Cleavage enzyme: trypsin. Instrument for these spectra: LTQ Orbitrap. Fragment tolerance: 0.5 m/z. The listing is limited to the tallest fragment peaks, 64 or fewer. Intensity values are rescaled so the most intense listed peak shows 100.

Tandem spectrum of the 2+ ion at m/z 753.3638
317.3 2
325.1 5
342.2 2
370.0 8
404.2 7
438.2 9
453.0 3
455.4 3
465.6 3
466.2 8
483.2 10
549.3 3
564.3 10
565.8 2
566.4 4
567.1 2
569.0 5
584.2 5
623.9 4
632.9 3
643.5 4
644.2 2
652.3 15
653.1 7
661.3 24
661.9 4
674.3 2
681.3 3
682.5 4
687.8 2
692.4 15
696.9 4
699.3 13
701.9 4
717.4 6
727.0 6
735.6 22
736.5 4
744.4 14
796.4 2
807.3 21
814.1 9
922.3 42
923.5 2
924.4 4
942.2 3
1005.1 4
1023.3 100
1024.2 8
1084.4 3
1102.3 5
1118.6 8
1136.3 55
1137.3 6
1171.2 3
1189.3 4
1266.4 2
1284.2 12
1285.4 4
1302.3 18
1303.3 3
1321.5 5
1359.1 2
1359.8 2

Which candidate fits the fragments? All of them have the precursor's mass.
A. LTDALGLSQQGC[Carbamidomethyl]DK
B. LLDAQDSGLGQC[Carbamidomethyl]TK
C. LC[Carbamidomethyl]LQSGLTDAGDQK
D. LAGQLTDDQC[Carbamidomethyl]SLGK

D: LAGQLTDDQC[Carbamidomethyl]SLGK.

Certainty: 0.99
Annotation: 317.3 = y3 | 342.2 = a4 | 370.0 = b4 | 466.2 = b5-NH3 | 483.2 = b5 | 564.3 = y5 | 567.1 = b6-NH3 | 584.2 = b6 | 632.9 = y11(2+) | 652.3 = y12-H2O(2+) | 661.3 = y12(2+) | 674.3 = y6-H2O | 681.3 = b7-H2O | 692.4 = y6 | 696.9 = y13(2+) | 699.3 = b7 | 744.4 = prec-H2O(2+) | 796.4 = b8-H2O | 807.3 = y7 | 814.1 = b8 | 922.3 = y8 | 924.4 = b9-H2O | 942.2 = b9 | 1023.3 = y9 | 1024.2 = y9+i | 1084.4 = b10-H2O | 1102.3 = b10 | 1136.3 = y10 | 1137.3 = y10+i | 1189.3 = b11 | 1302.3 = b12 | 1303.3 = b12+i | 1321.5 = y12